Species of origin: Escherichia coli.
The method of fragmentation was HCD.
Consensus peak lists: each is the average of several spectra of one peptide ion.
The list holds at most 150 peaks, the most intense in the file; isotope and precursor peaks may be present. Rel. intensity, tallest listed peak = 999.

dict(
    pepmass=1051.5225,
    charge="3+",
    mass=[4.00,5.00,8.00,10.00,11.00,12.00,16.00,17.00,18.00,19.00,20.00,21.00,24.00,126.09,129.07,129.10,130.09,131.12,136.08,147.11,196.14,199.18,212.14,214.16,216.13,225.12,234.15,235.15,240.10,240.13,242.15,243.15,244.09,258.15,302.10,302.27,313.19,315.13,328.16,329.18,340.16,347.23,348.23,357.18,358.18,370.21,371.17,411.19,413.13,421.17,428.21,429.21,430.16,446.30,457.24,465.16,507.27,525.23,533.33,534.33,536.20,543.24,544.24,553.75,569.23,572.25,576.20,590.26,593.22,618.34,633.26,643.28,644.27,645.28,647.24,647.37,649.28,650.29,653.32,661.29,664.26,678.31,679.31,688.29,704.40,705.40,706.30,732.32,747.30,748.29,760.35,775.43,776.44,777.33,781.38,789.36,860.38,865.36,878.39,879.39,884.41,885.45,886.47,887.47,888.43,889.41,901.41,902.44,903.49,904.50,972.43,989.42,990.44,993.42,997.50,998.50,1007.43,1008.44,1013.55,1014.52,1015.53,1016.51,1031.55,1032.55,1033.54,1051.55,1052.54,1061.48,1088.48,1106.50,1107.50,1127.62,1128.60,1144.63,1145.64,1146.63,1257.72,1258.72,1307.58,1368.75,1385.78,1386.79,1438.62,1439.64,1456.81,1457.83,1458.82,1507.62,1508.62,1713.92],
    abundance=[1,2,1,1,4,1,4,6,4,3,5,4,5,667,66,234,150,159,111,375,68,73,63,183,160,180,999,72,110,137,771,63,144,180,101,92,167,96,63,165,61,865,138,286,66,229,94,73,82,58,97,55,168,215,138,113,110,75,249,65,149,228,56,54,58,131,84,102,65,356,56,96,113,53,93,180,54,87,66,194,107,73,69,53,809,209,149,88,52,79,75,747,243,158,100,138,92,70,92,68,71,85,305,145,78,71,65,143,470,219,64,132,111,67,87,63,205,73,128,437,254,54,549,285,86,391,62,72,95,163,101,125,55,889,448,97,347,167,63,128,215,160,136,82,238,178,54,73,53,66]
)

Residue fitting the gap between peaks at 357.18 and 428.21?
The distance between the peaks is 71.03, which fits the residue mass of alanine (A), 71.04.

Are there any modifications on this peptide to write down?
Yes. To report: carbamylation on K15.

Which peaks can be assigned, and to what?
147.11 y1 +K, 234.15 y2 +S, 347.23 y3 +L, 446.30 y4 +V, 533.33 y5 +S, 647.37 y6 +N, 704.40 y7 +G, 775.43 y8 +A, 903.49 y9 +Q, 1031.55 y10 +Q, 1144.63 y11 +I, 1257.72 y12 +I, 1385.78 y13 +Q, 1456.81 y14 +A, 242.15 b2 +IQ, 357.18 b3 +D, 428.21 b4 +A, 543.24 b5 +D, 706.30 b6 +Y, 878.39 b8 +AT, 1007.43 b9 +E, 1106.50 b10 +V, 1307.58 b12 +SN, 1438.62 b13 +M, 884.41 b16²⁺ +SK[Carbamyl]A, 129.10 y1-H2O, 130.09 y1-NH3, 216.13 y2-H2O, 886.47 y9-NH3, 1013.55 y10-H2O, 1014.52 y10-NH3, 507.27 y10-H2O²⁺, 1127.62 y11-NH3, 1368.75 y13-NH3, 225.12 b2-NH3, 411.19 b4-NH3, 525.23 b5-H2O, 688.29 b6-H2O, 860.38 b8-H2O, 989.42 b9-H2O, 1088.48 b10-H2O, 1507.62 b14-H2O, 214.16 a2, 329.18 a3, 678.31 a6, 129.07 int. AG, 244.09 int. QD, 302.10 int. DAD, 313.19 int. AQI, 315.13 int. QDA, 328.16 int. QQA, 358.18 int. GNSV, 370.21 int. IQQ, 371.17 int. QAGN, 421.17 int. ADYA, 430.16 int. QDAD, 465.16 int. DADY, 136.08 imm Y, 235.15 y2+i, 243.15 b2+i, 348.23 y3+i, 429.21 b4+i, 534.33 y5+i, 544.24 b5+i, 705.40 y7+i, 776.44 y8+i, 879.39 b8+i, 887.47 y9-NH3+i, 904.50 y9+i, 990.44 b9-H2O+i, 1008.44 b9+i, 1015.53 y10-NH3+i, 1032.55 y10+i, 1033.54 y10+2i, 1107.50 b10+i, 1145.64 y11+i, 1146.63 y11+2i, 1258.72 y12+i, 1386.79 y13+i, 1439.64 b13+i, 1457.83 y14+i, 1458.82 y14+2i, 1508.62 b14-H2O+i

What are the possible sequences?
IQDADYATEVSNMSK[Carbamyl]AQIIQQAGNSVLSK
Confidence in the match: 0.99
Alternative assignments: n/a

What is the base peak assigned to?
For m/z 234.15, the assignment is y2: the last 2 residues (SK), charge 1+.

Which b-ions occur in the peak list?
b2, b3, b4, b5, b6, b8, b9, b10, b12, b13 and b16.